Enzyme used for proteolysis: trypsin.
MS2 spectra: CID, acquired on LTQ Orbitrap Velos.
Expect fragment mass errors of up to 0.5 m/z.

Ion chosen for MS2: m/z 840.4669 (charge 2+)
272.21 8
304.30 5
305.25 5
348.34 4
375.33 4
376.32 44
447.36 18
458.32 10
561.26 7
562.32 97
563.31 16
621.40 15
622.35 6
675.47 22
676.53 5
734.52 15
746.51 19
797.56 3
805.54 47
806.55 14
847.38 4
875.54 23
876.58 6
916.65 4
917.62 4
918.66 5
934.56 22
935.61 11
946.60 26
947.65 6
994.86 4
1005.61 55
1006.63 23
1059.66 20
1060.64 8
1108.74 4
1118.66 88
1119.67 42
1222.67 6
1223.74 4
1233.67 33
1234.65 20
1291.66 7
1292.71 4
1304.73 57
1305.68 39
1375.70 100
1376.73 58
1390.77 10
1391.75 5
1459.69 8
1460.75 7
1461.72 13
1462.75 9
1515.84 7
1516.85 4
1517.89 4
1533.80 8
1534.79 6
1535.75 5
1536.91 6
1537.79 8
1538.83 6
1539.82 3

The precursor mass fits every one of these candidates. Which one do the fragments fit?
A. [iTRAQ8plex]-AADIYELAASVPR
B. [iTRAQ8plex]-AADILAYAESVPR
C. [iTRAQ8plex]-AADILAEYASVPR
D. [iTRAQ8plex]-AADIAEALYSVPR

Answer: D, [iTRAQ8plex]-AADIAEALYSVPR. The b and y ions that match come to 11 for A, 11 for B, 11 for C and 19 for D.

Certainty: 99%
Ion assignments:
272.21: y2
348.34: a1
376.32: b1
447.36: b2
458.32: y4
562.32: b3
563.31: b3 iso1
621.40: y5
622.35: y5 iso1
675.47: b4
676.53: b4 iso1
734.52: y6
746.51: b5
805.54: y7
806.55: y7 iso1
875.54: b6
876.58: b6 iso1
916.65: y8-H2O
917.62: y8-NH3
918.66: a7
934.56: y8
935.61: y8 iso1
946.60: b7
947.65: b7 iso1
1005.61: y9
1006.63: y9 iso1
1059.66: b8
1060.64: b8 iso1
1118.66: y10
1119.67: y10 iso1
1222.67: b9
1223.74: b9 iso1
1233.67: y11
1234.65: y11 iso1
1291.66: b10-H2O
1292.71: b10-H2O iso1
1304.73: y12
1305.68: y12 iso1
1390.77: b11-H2O
1391.75: b11-H2O iso1